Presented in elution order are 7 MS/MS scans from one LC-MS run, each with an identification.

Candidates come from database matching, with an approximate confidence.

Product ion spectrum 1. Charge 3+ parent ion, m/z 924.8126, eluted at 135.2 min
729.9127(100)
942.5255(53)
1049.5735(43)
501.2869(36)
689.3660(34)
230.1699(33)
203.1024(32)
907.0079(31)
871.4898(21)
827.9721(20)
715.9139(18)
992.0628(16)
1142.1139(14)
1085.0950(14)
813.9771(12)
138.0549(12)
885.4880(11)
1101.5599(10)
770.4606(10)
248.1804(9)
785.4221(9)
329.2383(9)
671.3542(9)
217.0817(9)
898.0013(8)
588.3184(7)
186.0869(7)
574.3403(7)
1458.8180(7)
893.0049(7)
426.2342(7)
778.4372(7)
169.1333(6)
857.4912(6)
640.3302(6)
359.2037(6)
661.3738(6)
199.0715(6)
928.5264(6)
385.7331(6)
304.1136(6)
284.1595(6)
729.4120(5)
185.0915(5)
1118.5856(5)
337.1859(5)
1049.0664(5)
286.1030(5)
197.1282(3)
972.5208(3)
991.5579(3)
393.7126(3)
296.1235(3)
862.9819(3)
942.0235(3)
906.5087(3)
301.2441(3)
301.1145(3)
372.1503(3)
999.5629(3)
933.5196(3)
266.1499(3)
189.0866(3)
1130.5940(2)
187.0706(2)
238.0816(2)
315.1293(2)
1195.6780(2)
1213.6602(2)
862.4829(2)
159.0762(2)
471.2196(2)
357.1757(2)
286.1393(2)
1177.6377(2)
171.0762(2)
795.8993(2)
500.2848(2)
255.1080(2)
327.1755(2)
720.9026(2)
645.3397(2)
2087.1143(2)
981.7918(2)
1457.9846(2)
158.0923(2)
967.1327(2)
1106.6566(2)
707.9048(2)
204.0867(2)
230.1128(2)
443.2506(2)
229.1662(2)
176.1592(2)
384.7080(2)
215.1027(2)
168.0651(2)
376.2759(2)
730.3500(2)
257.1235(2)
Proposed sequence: (+229.16)-VGDSTPVSEK(+229.16)PVSAAVDANASESP [99%]
Formula: C112[13C]8H196N28[15N]2O44
Calculated mass: 2771.4231 Da
Backbone bonds with an ion: 19 of 23
Precursor neutral mass: 2771.416 Da
Identified fragments: 158.09 AN-CO internal | 159.08 SA internal | 169.13 PV-CO internal | 171.08 ST-H2O internal | 185.09 y2-H2O | 186.09 AN internal | 187.07 DA internal | 189.09 ST internal | 197.13 PV internal | 199.07 SE-H2O internal | 203.10 y2 | 215.10 VD internal | 217.08 SE internal | 230.11 SAA internal | 230.17 whole tag | 257.12 ANA internal | 266.15 PVS-H2O internal | 284.16 PVS internal | 286.10 DST-H2O internal | 286.14 STP internal | 301.11 DAN internal | 301.24 a1 | 304.11 DST internal | 329.24 b1 | 357.18 AAVD internal | 372.15 DANA internal | 426.23 PVSAA internal | 501.29 b3 | 574.34 SEK(+229.16) internal | 588.32 b4 | 661.37 a5 | 671.35 b5-H2O | 689.37 b5 | 720.90 b10-H2O++ | 729.91 b10++ | 770.46 PVSEK(+229.16) internal | 778.44 b11++ | 827.97 b12++ | 857.49 a7 | 862.48 b13-H2O++ | 862.98 b13-NH3++ | 871.49 b13++ | 885.49 b7 | 898.00 b14-H2O++ | 907.01 b14++ | 933.52 b15-H2O++ | 942.53 b15++ | 972.52 b8 | 992.06 b16++ | 1049.57 b17++ | 1085.10 b18++ | 1101.56 b9 | 1142.11 b19++ | 1177.64 b20++ | 1458.82 b10

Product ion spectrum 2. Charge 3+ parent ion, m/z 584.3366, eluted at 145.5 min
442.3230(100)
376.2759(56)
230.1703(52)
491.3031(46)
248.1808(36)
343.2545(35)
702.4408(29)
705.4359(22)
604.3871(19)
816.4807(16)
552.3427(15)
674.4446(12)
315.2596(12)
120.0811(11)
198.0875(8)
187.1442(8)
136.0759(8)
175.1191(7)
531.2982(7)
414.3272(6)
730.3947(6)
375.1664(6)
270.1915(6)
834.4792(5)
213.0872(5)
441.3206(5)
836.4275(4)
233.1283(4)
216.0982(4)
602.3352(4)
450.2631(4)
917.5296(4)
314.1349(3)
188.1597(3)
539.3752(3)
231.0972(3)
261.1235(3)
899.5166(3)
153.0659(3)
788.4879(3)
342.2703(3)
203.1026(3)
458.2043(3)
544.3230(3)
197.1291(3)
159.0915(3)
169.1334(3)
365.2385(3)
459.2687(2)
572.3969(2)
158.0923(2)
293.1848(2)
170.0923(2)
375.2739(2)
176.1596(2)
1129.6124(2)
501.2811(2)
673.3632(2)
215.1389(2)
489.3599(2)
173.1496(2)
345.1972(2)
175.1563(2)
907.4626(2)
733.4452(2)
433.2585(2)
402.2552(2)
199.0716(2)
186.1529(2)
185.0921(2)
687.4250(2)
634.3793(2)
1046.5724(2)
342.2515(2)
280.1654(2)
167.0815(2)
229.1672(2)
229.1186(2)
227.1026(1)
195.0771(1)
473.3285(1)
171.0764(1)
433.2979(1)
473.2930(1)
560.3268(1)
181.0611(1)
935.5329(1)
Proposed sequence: (+229.16)-IVPYNTETLDK(+229.16) [99%]
Formula: C74[13C]8H133N15[15N]2O24
Calculated mass: 1749.9918 Da
Backbone bonds with an ion: 10 of 10
Precursor neutral mass: 1749.988 Da
Identified fragments: 136.08 Y immonium | 169.13 VP-CO internal | 187.14 TL-CO internal | 197.13 VP internal | 198.09 NT-H2O internal | 203.10 TE-CO internal | 213.09 TE-H2O internal | 215.14 TL internal | 216.10 NT internal | 229.12 LD internal | 230.17 whole tag | 231.10 TE internal | 233.13 PY-CO internal | 261.12 PY internal | 315.26 a1 | 343.25 b1 | 375.17 PYN internal | 376.28 y1 | 414.33 a2 | 442.32 b2 | 473.29 y2-H2O | 491.30 y2 | 539.38 b3 | 604.39 y3 | 674.44 a4 | 687.43 y4-H2O | 702.44 b4 | 705.44 y4 | 788.49 a5 | 816.48 b5 | 834.48 y5 | 899.52 b6-H2O | 917.53 b6 | 935.53 y6 | 1046.57 b7 | 1129.61 b8-H2O

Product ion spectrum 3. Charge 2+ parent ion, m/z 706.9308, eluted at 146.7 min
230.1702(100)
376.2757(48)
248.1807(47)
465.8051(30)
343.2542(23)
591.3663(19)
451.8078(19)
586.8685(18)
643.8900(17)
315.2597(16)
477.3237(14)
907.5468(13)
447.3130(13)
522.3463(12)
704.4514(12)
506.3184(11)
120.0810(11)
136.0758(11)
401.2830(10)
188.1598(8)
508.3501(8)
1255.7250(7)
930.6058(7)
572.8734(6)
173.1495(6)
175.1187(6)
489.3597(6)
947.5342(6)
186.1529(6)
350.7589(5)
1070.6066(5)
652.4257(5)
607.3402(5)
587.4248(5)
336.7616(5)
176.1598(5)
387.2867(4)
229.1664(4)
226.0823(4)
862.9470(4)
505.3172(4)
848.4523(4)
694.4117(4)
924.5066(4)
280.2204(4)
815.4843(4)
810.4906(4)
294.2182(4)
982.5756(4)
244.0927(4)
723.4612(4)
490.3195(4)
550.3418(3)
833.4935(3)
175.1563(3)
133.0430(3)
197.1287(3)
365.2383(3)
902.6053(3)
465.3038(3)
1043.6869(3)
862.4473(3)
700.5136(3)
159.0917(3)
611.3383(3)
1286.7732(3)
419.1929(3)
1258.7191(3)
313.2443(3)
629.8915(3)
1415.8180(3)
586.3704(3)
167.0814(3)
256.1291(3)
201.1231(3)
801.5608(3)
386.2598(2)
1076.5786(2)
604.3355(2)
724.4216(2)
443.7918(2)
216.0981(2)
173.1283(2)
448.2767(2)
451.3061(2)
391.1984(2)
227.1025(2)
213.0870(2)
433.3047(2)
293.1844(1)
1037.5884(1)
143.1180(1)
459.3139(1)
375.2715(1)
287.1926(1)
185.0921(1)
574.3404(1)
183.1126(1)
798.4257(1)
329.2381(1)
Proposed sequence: (+229.16)-IYPSAYIK(+229.16) [99%]
Formula: C63[13C]8H111N11[15N]2O16
Calculated mass: 1411.8481 Da
Backbone bonds with an ion: 7 of 7
Precursor neutral mass: 1411.847 Da
Identified fragments: 136.08 Y immonium | 230.17 whole tag | 256.13 PSA internal | 315.26 a1 | 343.25 b1 | 376.28 y1 | 419.19 YPSA internal | 489.36 y2 | 506.32 b2 | 652.43 y3 | 723.46 y4 | 810.49 y5 | 907.55 y6 | 924.51 b6 | 1037.59 b7 | 1070.61 y7
Probable co-eluting peptide: (+229.16)-K(+229.16)LTELENELNTK(+229.16), 3+, precursor 707.09. Ions: 477.32 y2 | 591.37 y3 | 700.51 b2 | 704.45 y4 | 801.56 b3 | 833.49 y5 | 930.61 b4 | 947.53 y6 | 1043.69 b5 | 1076.58 y7 | 1286.77 b7 | 1415.82 b8

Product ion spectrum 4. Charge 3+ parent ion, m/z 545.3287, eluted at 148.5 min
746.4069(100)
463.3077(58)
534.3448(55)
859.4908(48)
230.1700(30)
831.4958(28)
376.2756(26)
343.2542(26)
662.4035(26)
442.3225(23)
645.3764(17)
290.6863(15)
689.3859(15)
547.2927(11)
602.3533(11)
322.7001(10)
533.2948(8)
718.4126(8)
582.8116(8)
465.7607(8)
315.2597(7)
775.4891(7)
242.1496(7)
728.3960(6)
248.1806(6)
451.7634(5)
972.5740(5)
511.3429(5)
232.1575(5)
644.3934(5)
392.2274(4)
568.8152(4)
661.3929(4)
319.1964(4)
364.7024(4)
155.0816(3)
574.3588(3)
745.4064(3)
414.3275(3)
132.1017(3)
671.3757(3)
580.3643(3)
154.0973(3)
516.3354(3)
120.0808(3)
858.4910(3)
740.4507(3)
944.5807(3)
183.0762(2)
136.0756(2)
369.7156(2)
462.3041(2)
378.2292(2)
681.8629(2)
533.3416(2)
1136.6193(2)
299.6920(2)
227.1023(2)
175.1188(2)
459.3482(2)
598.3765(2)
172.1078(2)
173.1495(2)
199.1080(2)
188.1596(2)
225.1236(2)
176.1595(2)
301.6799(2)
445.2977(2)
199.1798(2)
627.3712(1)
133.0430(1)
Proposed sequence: (+229.16)-LVC(+57.02)SGLLQASK(+229.16) [99%]
Formula: C66[13C]8H130N16[15N]2O20S
Calculated mass: 1632.9639 Da
Backbone bonds with an ion: 10 of 10
Precursor neutral mass: 1632.964 Da
Identified fragments: 133.04 C(cam) immonium | 230.17 whole tag | 232.16 y2++ | 242.15 LQ internal | 315.26 a1 | 322.70 y4-H2O++ | 343.25 b1 | 376.28 y1 | 414.33 a2 | 442.32 b2 | 445.30 y2-H2O | 463.31 y2 | 516.34 y3-H2O | 534.34 y3 | 574.36 a3 | 602.35 b3 | 644.39 y4-H2O | 645.38 y4-NH3 | 661.39 a4 | 662.40 y4 | 671.38 b4-H2O | 689.39 b4 | 718.41 a5 | 728.40 b5-H2O | 746.41 b5 | 775.49 y5 | 831.50 a6 | 859.49 b6 | 944.58 a7 | 972.57 b7

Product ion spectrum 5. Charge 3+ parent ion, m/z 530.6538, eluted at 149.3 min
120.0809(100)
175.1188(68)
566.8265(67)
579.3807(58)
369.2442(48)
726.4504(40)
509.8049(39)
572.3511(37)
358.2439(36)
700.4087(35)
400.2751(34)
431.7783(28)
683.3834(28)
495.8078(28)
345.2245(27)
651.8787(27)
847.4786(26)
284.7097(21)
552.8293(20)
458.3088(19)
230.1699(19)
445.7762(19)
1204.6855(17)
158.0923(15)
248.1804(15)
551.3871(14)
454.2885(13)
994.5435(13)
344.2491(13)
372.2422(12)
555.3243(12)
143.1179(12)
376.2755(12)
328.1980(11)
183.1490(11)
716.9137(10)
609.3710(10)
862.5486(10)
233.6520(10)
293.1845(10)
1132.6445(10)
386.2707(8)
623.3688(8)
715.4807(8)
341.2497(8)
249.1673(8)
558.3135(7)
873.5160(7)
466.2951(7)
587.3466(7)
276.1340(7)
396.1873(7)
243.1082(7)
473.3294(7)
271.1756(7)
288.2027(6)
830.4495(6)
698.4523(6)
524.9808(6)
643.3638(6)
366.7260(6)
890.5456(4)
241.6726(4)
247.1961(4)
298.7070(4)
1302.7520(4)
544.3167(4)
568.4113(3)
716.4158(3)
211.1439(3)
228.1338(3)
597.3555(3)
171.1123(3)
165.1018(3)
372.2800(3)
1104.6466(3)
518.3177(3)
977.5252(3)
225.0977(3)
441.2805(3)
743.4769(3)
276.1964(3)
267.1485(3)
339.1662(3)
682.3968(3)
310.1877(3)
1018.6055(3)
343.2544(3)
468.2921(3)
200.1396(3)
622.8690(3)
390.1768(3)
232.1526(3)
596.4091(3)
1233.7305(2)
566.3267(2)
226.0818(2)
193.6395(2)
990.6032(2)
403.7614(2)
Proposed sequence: (+229.16)-RPLFFQNLGIR [99%]
Formula: C72[13C]4H121N20[15N]O16
Calculated mass: 1588.9405 Da
Backbone bonds with an ion: 9 of 10
Precursor neutral mass: 1588.940 Da
Identified fragments: 120.08 F immonium | 143.12 LG-CO internal | 158.09 y1-NH3 | 171.11 LG internal | 175.12 y1 | 183.15 PL-CO internal | 193.64 b1++ | 200.14 NL-CO internal | 211.14 PL internal | 228.13 NL internal | 230.17 whole tag | 233.65 b2-NH3++ | 243.11 QN internal | 271.18 y2-NH3 | 276.13 FQ internal | 288.20 y2 | 298.71 b3++ | 328.20 y3-NH3 | 345.22 y3 | 372.24 b4++ | 386.27 b1 | 390.18 FQN internal | 441.28 y4-NH3 | 445.78 b5++ | 458.31 y4 | 466.30 b2-NH3 | 509.80 b6++ | 524.98 p-NH3+++ | 555.32 y5-NH3 | 558.31 b7-NH3++ | 566.83 b7++ | 568.41 a3 | 572.35 y5 | 579.38 b3-NH3 | 596.41 b3 | 623.37 b8++ | 643.36 b9-NH3++ | 651.88 b9++ | 683.38 y6-NH3 | 700.41 y6 | 715.48 a4 | 726.45 b4-NH3 | 743.48 b4 | 830.45 y7-NH3 | 847.48 y7 | 862.55 a5 | 873.52 b5-NH3 | 890.55 b5 | 977.53 y8-NH3 | 990.60 a6 | 994.54 y8 | 1018.61 b6 | 1104.65 a7 | 1132.64 b7 | 1204.69 y10 | 1302.75 b9

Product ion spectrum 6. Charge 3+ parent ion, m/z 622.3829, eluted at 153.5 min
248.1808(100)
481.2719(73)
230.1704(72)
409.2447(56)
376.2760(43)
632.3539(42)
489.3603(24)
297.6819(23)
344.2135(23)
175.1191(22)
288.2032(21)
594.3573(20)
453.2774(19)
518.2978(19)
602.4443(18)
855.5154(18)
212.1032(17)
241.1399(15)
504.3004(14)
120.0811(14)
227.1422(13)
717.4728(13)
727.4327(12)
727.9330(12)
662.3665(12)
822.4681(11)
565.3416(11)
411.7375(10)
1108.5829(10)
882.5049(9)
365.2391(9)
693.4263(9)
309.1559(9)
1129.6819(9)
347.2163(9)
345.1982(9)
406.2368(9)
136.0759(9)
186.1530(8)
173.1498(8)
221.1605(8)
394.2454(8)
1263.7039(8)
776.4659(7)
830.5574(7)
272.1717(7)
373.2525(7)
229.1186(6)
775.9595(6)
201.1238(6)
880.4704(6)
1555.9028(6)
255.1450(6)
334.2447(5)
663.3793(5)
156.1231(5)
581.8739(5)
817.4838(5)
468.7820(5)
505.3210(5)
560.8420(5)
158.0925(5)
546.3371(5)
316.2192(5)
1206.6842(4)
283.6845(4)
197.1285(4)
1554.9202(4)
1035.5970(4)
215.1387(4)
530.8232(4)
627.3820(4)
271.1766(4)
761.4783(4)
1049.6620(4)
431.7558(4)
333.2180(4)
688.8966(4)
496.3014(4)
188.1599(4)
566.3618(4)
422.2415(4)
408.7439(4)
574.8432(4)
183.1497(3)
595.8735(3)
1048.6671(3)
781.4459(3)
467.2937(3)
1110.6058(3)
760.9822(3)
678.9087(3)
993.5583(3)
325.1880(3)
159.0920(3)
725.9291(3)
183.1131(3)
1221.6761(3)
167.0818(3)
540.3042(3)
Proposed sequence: (+229.16)-DK(+229.16)DFAIDIIK(+229.16) [99%]
Formula: C78[13C]12H148N15[15N]3O23
Calculated mass: 1864.1278 Da
Backbone bonds with an ion: 7 of 9
Precursor neutral mass: 1864.127 Da
Identified fragments: 120.08 F immonium | 230.17 whole tag | 345.20 b1 | 376.28 y1 | 409.24 b3++ | 489.36 y2 | 518.30 b5++ | 574.84 b6++ | 602.44 y3 | 632.35 b7++ | 688.90 b8++ | 717.47 y4 | 760.98 y9++ | 761.48 y9++ M+1 | 817.48 b3 | 830.56 y5 | 1035.60 b5 | 1048.67 y7 | 1049.66 y7 M+1 | 1263.70 b7

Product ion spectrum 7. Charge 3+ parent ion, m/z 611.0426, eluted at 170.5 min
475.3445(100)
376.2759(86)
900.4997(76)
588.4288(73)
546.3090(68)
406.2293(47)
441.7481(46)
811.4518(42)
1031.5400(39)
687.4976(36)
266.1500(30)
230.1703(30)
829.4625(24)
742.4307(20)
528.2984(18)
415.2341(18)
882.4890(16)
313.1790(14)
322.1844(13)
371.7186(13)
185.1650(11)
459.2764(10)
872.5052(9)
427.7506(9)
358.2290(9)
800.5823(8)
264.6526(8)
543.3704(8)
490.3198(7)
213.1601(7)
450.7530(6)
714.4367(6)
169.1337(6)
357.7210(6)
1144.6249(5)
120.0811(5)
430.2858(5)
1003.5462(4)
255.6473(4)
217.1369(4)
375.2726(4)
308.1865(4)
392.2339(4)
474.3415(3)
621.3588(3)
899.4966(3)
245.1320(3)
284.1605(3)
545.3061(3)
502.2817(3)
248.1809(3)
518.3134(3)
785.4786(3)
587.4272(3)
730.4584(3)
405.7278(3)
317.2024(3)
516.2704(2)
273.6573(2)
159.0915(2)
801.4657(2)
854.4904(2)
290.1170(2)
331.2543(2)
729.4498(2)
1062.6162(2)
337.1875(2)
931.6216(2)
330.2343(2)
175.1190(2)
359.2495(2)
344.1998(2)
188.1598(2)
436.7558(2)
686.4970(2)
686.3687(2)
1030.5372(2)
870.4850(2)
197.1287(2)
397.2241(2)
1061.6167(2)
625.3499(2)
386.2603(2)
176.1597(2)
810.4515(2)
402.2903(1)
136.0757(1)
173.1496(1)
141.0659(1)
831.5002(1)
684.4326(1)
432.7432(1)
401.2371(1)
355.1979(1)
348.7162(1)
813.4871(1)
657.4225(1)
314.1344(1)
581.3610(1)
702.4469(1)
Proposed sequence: (+229.16)-QTSPVSAMLVLVK(+229.16) [99%]
Formula: C77[13C]8H149N17[15N]2O22S
Calculated mass: 1830.1054 Da
Backbone bonds with an ion: 11 of 12
Precursor neutral mass: 1830.106 Da
Identified fragments: 169.13 PV-CO internal | 185.17 LV-CO internal | 197.13 PV internal | 213.16 LV internal | 217.14 ML-CO internal | 230.17 whole tag | 245.13 ML internal | 266.15 SPV-H2O internal | 284.16 SPV internal | 290.12 SAM internal | 330.23 a1 | 344.20 MLV internal | 355.20 PVSA internal | 358.23 b1 | 359.25 y1-NH3 | 376.28 y1 | 459.28 b2 | 475.34 y2 | 518.31 a3 | 528.30 b3-H2O | 546.31 b3 | 588.43 y3 | 625.35 b4-H2O | 687.50 y4 | 714.44 a5 | 742.43 b5 | 800.58 y5 | 801.47 a6 | 811.45 b6-H2O | 829.46 b6 | 872.51 a7 | 882.49 b7-H2O | 900.50 b7 | 931.62 y6 | 1003.55 a8 | 1031.54 b8 | 1144.62 b9

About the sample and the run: The analysed material came from Homo sapiens. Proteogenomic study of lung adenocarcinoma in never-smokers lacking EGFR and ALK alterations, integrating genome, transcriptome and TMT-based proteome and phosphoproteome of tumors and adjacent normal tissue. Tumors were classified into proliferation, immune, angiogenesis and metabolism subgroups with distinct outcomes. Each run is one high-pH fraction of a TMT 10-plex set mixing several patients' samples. Protein digestion was performed with trypsin. How were the spectra acquired? On Q Exactive, using HCD.